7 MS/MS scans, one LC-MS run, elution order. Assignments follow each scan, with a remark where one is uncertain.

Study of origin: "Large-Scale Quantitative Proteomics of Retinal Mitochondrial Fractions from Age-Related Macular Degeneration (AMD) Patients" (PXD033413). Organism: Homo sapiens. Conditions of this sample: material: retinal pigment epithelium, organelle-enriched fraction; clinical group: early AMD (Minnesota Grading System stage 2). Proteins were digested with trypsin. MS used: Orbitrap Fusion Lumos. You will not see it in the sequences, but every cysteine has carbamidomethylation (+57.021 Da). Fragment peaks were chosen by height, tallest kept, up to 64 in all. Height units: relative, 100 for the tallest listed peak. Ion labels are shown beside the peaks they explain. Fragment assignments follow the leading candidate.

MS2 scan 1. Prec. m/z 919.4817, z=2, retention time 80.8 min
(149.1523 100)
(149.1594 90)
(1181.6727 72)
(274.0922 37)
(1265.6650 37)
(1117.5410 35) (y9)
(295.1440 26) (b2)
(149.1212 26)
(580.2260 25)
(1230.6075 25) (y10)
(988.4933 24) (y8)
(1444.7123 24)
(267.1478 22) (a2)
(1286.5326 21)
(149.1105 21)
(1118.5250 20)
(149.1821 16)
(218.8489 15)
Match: FFVTLLEAQADYHRK (fairly confident)
Theoretical neutral mass: 1836.9523 Da | Error: -1.9 ppm

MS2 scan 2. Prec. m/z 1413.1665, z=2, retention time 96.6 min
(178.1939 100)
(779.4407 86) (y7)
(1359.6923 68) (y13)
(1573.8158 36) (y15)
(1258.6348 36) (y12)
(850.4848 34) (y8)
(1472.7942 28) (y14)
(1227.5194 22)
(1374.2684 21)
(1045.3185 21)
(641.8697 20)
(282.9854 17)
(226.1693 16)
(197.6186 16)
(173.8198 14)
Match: VEGDTCSLNEFTITGSTYAPIGEVHK (tentative)

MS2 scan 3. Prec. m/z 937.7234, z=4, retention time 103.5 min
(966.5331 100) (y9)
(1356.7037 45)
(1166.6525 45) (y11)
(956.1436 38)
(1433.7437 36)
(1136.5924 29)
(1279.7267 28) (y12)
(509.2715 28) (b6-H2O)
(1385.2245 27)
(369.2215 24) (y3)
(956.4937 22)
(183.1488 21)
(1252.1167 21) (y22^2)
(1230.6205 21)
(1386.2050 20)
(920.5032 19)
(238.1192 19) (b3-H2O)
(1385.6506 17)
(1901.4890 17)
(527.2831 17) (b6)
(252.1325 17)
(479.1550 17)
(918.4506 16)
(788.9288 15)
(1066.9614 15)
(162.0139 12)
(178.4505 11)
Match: GTPLGTPATSPPPAPLCHSDDYVHISLPQATVTPPR (tentative)

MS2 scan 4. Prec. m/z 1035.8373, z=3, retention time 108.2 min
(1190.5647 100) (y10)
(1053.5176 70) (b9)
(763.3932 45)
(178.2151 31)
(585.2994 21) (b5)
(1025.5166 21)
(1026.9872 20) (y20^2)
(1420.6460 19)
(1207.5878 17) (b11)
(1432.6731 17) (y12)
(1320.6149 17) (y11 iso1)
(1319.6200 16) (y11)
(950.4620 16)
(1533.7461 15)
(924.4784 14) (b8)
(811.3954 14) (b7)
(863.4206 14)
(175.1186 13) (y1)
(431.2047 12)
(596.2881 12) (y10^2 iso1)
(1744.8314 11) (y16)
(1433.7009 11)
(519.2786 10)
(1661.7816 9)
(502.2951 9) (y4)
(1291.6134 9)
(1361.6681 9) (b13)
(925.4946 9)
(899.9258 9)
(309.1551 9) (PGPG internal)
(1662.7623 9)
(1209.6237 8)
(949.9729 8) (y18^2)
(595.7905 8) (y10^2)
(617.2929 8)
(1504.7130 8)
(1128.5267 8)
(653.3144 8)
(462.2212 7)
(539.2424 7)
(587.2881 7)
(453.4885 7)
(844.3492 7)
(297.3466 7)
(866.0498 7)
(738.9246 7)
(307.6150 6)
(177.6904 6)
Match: GRELEPELEPGPGPGSALEPGEEFEIVDR (fairly confident)
Theoretical neutral mass: 3104.4938 Da | Error: -1.2 ppm

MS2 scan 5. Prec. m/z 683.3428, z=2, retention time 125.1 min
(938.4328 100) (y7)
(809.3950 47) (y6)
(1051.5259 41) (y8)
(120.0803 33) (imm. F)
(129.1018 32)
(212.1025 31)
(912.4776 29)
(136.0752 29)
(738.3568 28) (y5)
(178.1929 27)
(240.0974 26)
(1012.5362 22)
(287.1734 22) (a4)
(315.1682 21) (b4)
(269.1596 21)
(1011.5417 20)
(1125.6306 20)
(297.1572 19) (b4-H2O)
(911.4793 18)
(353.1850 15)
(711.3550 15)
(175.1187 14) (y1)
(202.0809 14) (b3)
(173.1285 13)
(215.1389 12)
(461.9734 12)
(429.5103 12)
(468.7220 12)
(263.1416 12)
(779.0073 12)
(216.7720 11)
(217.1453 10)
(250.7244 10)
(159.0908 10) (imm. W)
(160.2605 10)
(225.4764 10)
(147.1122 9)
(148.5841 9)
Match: GGSLIEAFETWR (confident)
Theoretical neutral mass: 1364.6725 Da | Error: -1.0 ppm

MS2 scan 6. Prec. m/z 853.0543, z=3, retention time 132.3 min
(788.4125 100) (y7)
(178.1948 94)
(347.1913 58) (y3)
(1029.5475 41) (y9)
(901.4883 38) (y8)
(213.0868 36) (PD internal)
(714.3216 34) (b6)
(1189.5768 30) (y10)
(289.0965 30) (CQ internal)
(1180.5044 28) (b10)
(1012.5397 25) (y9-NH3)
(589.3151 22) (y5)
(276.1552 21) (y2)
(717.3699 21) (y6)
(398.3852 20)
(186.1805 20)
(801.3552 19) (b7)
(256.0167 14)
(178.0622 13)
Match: APDPWFSTYDSTCQIAQEIAEK (confident)
Theoretical neutral mass: 2556.1479 Da | Error: -2.7 ppm

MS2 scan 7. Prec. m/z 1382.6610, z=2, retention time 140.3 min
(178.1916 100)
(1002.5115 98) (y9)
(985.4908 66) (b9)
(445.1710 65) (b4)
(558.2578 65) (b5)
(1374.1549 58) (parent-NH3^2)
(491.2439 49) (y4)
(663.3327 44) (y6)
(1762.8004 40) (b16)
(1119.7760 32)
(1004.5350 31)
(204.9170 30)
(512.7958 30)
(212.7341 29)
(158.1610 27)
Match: [-17.0265]-QFEGLADKLSFGLEDEPLETATKEN (fairly confident)
Theoretical neutral mass: 2763.3127 Da | Error: -1.9 ppm